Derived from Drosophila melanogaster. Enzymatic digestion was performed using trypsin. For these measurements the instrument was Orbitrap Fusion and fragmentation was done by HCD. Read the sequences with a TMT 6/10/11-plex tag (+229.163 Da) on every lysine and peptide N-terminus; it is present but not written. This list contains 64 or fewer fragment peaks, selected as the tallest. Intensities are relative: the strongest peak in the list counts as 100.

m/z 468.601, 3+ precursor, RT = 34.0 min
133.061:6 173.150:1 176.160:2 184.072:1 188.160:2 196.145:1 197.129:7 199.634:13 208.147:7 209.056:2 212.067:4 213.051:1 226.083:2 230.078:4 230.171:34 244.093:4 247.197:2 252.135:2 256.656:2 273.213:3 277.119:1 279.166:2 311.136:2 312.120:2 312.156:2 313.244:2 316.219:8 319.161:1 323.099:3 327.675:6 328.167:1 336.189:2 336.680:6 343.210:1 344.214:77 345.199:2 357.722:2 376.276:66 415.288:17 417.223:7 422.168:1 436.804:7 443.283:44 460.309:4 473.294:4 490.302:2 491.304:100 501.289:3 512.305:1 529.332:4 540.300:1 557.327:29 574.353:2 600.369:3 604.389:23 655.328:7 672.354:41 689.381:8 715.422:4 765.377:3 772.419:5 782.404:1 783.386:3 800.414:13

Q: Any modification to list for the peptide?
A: Negative.

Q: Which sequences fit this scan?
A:
1. NVNDQIDK (confidence 0.99)

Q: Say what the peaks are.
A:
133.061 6 ?
173.150 1 ?
176.160 2 ?
184.072 1 ?
188.160 2 ?
196.145 1 ?
197.129 7 ?
199.634 13 ?
208.147 7 ?
209.056 2 ?
212.067 4 ?
213.051 1 ?
226.083 2 ?
230.078 4 int ND
230.171 34 tag ion
244.093 4 int DQ
247.197 2 ?
252.135 2 ?
256.656 2 ?
273.213 3 ?
277.119 1 ?
279.166 2 ?
311.136 2 ?
312.120 2 ?
312.156 2 ?
313.244 2 ?
316.219 8 a1
319.161 1 ?
323.099 3 ?
327.675 6 ?
328.167 1 ?
336.189 2 ?
336.680 6 ?
343.210 1 ?
344.214 77 b1
345.199 2 ?
357.722 2 y4-H2O^2+
376.276 66 y1
415.288 17 a2
417.223 7 ?
422.168 1 ?
436.804 7 ?
443.283 44 b2
460.309 4 ?
473.294 4 y2-H2O
490.302 2 ?
491.304 100 y2
501.289 3 ?
512.305 1 ?
529.332 4 a3
540.300 1 b3-NH3
557.327 29 b3
574.353 2 ?
600.369 3 ?
604.389 23 y3
655.328 7 b4-NH3
672.354 41 b4
689.381 8 ?
715.422 4 y4-NH3
765.377 3 ?
772.419 5 a5
782.404 1 b5-H2O
783.386 3 b5-NH3
800.414 13 b5